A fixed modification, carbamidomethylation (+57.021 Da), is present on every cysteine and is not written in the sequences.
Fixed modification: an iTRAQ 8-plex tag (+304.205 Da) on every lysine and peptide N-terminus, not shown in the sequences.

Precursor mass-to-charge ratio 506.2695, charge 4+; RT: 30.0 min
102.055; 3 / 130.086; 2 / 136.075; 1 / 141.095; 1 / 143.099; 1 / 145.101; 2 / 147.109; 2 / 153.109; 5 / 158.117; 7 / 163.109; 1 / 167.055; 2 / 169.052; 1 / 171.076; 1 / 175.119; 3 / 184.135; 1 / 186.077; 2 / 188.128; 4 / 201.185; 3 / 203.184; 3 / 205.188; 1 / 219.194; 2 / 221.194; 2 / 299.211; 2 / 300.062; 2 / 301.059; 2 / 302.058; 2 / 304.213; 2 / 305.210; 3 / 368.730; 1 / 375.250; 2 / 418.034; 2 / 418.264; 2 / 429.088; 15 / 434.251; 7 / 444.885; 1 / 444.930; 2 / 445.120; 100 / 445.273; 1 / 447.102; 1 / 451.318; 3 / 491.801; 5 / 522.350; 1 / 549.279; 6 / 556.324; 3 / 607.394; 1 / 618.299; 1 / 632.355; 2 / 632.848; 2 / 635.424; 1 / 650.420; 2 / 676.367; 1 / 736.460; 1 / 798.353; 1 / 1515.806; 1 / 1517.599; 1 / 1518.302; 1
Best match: EDSSSTEFVEKR
Posterior probability: 90%
Next best: n/a
PTMs: only the fixed ones; Calculated mass: 2021.0527 Da; Intensity explained: 16%; Bond coverage: 8 of 11; Observed mass: 2021.049 Da; Residues the ladder does not order: S3-T6
Marked peaks: y1 175.119, y2^2+ 304.213, y3 736.460, y3^2+ 368.730, y4^2+ 418.264, y5^2+ 491.801, y6^2+ 556.324, b1 434.251, b2 549.279, b3-H2O 618.299, immonium E 102.055, intact tag 305.210

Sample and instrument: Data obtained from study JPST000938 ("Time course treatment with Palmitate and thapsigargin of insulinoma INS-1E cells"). organism=Rattus rattus. Recorded for this sample: material: INS-1E insulinoma cells; strain: INS-1E. Digestion was done with trypsin. How were the spectra acquired? On LTQ Orbitrap Velos, using HCD.